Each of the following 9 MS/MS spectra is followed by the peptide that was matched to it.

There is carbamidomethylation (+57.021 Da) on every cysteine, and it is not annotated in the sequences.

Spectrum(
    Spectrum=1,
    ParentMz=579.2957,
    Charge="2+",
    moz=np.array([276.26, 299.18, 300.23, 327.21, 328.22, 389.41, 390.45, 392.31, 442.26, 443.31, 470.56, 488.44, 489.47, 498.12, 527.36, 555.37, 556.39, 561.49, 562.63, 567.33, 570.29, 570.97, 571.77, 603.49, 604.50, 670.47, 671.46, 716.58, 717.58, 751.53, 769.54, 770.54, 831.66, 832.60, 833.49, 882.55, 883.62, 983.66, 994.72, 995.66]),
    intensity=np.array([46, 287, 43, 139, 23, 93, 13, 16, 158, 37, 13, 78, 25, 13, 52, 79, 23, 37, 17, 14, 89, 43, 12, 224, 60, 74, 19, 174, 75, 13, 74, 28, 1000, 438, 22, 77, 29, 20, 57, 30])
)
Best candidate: YYDLDVLTR
Confidence: very high, 99%
PTMs: none
Precursor neutral mass: 1156.577 Da
Stretches of unproven order: none
Fragment assignments:
- 276.26: y2
- 299.18: a2
- 327.21: b2
- 389.41: y3
- 390.45: y3 M+1
- 442.26: b3
- 443.31: b3 M+1
- 488.44: y4
- 489.47: y4 M+1
- 527.36: a4
- 555.37: b4
- 556.39: b4 M+1
- 570.29: precursor-18^2+
- 603.49: y5
- 604.50: y5 M+1
- 670.47: b5
- 671.46: b5 M+1
- 716.58: y6
- 717.58: y6 M+1
- 769.54: b6
- 770.54: b6 M+1
- 831.66: y7
- 832.60: y7 M+1
- 882.55: b7
- 883.62: b7 M+1
- 983.66: b8
- 994.72: y8
- 995.66: y8 M+1

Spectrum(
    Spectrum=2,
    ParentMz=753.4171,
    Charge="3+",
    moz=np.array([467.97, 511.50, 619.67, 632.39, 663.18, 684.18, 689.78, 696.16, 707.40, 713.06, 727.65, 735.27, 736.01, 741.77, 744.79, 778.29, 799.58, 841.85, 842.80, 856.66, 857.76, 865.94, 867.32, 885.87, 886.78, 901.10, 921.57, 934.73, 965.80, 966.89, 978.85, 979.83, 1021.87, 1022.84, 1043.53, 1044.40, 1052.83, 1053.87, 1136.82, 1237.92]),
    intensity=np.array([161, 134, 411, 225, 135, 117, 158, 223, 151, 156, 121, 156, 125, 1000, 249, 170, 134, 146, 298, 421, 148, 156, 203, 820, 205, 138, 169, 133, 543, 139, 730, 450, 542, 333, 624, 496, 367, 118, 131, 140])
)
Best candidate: LNRPAVALVSTDPVWITFMK
Confidence: high, 90%
PTMs: none
Protein match: Uncharacterized protein (SELMODRAFT_127713, D8QX81)
Precursor neutral mass: 2257.229 Da
Stretches of unproven order: L1-V9, S10-T11, D12-I16, T17-K20
Fragment assignments:
- 467.97: b9^2+
- 511.50: b10^2+ or y8^2+
- 619.67: b12^2+ or y10^2+
- 663.18: y11^2+
- 867.32: b16^2+
- 934.73: b9
- 1136.82: y9

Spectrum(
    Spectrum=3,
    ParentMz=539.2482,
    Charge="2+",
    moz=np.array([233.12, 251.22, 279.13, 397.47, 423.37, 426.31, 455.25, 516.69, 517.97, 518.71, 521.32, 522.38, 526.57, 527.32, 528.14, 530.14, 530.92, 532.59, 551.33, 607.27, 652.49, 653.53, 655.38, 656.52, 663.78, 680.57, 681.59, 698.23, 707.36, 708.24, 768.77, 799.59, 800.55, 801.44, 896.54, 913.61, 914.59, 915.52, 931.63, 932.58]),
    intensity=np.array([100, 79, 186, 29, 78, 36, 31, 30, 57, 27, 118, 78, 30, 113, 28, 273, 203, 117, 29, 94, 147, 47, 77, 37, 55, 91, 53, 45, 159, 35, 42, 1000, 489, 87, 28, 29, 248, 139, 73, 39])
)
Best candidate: YDFNDYLK
Confidence: very high, 99%
PTMs: none
Precursor neutral mass: 1076.482 Da
Stretches of unproven order: N4-D5, Y6-L7
Fragment assignments:
- 251.22: a2
- 279.13: b2
- 423.37: y3
- 426.31: b3
- 521.32: y4-17
- 530.14: precursor-18^2+
- 652.49: y5
- 653.53: y5 M+1
- 655.38: b5
- 656.52: b5 M+1
- 799.59: y6
- 800.55: y6 M+1
- 896.54: y7-18
- 913.61: b7-18
- 914.59: y7
- 915.52: y7 M+1
- 931.63: b7
- 932.58: b7 M+1

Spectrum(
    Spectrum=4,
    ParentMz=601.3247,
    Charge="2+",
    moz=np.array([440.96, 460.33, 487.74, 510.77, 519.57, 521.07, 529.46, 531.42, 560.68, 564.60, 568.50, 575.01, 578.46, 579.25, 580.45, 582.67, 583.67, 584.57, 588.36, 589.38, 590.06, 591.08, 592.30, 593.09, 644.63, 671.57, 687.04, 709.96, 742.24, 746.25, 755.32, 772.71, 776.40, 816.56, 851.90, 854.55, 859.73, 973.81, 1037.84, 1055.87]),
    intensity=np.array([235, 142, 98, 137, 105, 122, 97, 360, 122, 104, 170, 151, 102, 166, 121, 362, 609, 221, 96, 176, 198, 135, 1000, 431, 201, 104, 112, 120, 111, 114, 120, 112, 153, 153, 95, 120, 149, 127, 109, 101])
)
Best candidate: IDNSQLAEIAK
Confidence: very high, 99%
PTMs: none
Precursor neutral mass: 1200.635 Da
Stretches of unproven order: I1-D2, E8-A10
Fragment assignments:
- 460.33: y4
- 487.74: y9^2+
- 531.42: y5
- 592.30: precursor-18^2+
- 644.63: y6
- 671.57: b6
- 772.71: y7
- 854.55: b8-17
- 859.73: y8
- 973.81: y9
- 1055.87: b10

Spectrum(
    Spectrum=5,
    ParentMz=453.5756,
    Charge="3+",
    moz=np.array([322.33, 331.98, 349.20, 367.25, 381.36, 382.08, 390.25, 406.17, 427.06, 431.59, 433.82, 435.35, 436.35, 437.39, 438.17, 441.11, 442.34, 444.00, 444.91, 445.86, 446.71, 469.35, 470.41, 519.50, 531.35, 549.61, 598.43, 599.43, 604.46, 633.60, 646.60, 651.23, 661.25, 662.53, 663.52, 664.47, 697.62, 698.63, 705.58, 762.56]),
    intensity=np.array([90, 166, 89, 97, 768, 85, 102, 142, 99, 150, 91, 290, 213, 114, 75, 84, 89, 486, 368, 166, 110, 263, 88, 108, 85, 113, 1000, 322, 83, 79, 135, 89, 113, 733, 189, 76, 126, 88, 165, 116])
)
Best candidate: KYEQIVEFFR
Confidence: very high, 98%
PTMs: none
Precursor neutral mass: 1357.705 Da
Stretches of unproven order: K1-Q4, F9-R10
Fragment assignments:
- 322.33: y2
- 331.98: b5^2+
- 381.36: b6^2+
- 406.17: y6^2+
- 469.35: y3
- 470.41: y3 M+1
- 519.50: b8^2+
- 531.35: b4-18
- 549.61: b4
- 598.43: y4
- 599.43: y4 M+1
- 662.53: b5
- 663.52: b5 M+1
- 697.62: y5

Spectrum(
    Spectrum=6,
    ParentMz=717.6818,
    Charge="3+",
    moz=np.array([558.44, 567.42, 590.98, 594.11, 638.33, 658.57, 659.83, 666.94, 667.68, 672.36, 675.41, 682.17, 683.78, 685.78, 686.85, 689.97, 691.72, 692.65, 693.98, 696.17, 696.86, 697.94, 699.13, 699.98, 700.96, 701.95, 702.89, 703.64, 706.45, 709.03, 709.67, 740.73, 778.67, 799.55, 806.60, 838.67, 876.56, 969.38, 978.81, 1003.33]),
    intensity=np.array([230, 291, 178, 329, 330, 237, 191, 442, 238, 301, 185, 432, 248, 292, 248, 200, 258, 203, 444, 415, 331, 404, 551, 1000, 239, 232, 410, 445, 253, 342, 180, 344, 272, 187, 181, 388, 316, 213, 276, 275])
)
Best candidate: DVAGHGTHVASTAAGM(ox)PVSGANK
Confidence: high, 90%
PTMs: oxidation on M16
Precursor neutral mass: 2150.024 Da
Stretches of unproven order: D1-V2, A3-T12, P17-V18, S19-N22
Fragment assignments:
- 567.42: b12^2+
- 638.33: b7 or b14^2+
- 666.94: b15^2+
- 672.36: y7
- 740.73: b16^2+
- 838.67: b18^2+
- 876.56: y9
- 969.38: y21^2+
- 1003.33: b22^2+

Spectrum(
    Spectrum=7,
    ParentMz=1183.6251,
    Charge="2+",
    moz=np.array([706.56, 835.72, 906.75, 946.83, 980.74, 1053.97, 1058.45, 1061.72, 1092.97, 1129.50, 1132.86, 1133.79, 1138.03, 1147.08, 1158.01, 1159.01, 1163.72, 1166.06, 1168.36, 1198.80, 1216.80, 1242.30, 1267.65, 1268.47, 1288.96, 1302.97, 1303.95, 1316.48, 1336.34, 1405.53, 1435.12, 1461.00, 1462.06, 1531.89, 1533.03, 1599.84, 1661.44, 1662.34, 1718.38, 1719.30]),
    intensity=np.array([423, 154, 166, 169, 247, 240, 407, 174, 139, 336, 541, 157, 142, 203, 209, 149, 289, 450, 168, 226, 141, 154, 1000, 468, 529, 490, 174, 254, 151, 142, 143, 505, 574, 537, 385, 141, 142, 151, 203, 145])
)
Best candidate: FLFLGAGEAGTGIAEIIAMEISR
Confidence: high, 90%
PTMs: none
Precursor neutral mass: 2365.236 Da
Stretches of unproven order: F1-L2, F3-E8, G10-T11, G12-I13, E15-R23
Fragment assignments:
- 706.56: y6 or b7
- 835.72: b8
- 906.75: b9
- 1053.97: y21^2+
- 1061.72: y9
- 1132.86: y10
- 1133.79: y10 M+1
- 1216.80: b13-18
- 1302.97: y12
- 1303.95: y12 M+1
- 1461.00: y14
- 1462.06: y14 M+1
- 1531.89: y15
- 1533.03: y15 M+1

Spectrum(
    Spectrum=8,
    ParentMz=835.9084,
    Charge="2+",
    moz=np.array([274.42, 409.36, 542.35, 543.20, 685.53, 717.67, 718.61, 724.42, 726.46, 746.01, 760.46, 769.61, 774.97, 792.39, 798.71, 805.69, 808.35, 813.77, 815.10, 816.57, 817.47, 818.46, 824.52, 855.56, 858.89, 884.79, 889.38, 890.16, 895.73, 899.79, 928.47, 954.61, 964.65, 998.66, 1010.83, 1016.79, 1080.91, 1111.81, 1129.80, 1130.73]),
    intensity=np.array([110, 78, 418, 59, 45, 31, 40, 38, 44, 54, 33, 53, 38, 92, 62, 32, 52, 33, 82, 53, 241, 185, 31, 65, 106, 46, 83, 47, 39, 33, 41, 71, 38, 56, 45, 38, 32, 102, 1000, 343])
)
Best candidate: AMSVQSLVEAINFFD
Confidence: high, 90%
PTMs: none
Protein match: Uncharacterized protein (SELMODRAFT_428387, D8T2N1)
Precursor neutral mass: 1669.802 Da
Stretches of unproven order: A1-L7, A10-I11, N12-D15
Fragment assignments:
- 542.35: y4
- 543.20: y4 M+1
- 726.46: y6
- 816.57: b8
- 855.56: y7
- 954.61: y8
- 998.66: b10-18
- 1111.81: b11-18
- 1129.80: b11
- 1130.73: b11 M+1

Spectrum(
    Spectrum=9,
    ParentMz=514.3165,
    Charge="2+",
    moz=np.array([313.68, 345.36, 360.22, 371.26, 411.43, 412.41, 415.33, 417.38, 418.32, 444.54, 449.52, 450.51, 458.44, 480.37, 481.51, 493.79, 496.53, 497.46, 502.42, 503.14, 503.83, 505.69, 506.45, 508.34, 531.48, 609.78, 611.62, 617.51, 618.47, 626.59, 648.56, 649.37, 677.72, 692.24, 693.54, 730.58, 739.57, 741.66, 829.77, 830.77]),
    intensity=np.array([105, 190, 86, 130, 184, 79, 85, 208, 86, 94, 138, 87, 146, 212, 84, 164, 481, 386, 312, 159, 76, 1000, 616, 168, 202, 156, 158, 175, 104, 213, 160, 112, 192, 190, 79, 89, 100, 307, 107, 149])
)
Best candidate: VVVLVTGAGGR
Confidence: very high, 99%
PTMs: none
Precursor neutral mass: 1026.618 Da
Stretches of unproven order: V5-T6, G9-R11
Fragment assignments:
- 360.22: y4
- 411.43: b4
- 417.38: y5
- 505.69: precursor-18^2+
- 611.62: b6
- 617.51: y7
- 730.58: y8
- 739.57: b8
- 829.77: y9

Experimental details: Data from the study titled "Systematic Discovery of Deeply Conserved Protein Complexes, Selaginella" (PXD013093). In terms of species, the sample is from Selaginella moellendorffii. Protease for the digest: trypsin. What were the spectra measured on? Orbitrap Fusion Lumos. The fragment scans are low resolution (about ±0.5 m/z).